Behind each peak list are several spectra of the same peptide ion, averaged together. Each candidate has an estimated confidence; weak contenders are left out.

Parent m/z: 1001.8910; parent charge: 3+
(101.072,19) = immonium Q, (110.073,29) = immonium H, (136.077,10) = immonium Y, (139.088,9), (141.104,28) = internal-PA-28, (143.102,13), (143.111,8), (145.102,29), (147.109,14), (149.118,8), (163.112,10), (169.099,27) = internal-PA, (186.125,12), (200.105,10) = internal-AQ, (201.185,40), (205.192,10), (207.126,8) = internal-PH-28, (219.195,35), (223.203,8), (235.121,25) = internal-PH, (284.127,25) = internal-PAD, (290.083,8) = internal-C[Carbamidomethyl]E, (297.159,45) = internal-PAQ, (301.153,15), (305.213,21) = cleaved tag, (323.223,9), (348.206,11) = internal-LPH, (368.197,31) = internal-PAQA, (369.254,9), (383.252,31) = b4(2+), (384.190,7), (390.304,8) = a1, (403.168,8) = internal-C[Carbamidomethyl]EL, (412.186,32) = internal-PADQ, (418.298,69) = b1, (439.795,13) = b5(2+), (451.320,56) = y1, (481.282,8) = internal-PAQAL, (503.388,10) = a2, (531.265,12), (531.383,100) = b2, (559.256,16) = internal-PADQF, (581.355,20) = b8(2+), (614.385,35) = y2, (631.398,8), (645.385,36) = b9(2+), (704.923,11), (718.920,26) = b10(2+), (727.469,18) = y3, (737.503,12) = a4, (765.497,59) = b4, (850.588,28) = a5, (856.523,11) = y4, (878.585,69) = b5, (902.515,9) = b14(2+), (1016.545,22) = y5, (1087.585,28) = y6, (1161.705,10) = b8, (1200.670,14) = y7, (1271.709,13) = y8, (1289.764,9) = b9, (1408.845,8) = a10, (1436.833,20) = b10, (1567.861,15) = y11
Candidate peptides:
#1 [iTRAQ8plex]-LLPHIPADQFPAQALAC[Carbamidomethyl]ELYK[iTRAQ8plex] [confident, 99%]
Calculated monoisotopic mass: 3002.6513 Da
Cleavages seen: 15 of 20
Protein match: Tryptophanase (tnaA, P0A853)
Protein positions: 367-387
Protein's organism: Escherichia coli

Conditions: The sample was prepared from Escherichia coli. Fragmentation was carried out by HCD.